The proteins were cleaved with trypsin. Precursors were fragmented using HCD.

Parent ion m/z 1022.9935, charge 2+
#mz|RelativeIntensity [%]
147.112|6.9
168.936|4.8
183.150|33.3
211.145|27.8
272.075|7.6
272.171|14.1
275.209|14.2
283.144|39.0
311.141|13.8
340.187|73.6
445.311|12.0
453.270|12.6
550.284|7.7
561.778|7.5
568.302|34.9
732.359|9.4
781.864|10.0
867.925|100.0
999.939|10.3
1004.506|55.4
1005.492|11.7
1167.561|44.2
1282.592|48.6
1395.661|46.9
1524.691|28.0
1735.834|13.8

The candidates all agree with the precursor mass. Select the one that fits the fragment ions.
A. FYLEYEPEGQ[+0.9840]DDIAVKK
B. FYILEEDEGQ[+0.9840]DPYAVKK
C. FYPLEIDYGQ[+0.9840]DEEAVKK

C - FYPLEIDYGQ[+0.9840]DEEAVKK. How many b and y ions match? 5 for A, 5 for B and 10 for C.

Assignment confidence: firm, 99%
Assigned peaks:
147.11 y1
275.21 y2
445.31 y4
1004.51 y9
1167.56 y10
1282.59 y11
1395.66 y12
1524.69 y13
867.93 y15(2+)
311.14 b2
283.14 a2
183.15 int PL-CO
211.15 int PL
340.19 int PLE
453.27 int PLEI
568.30 int PLEID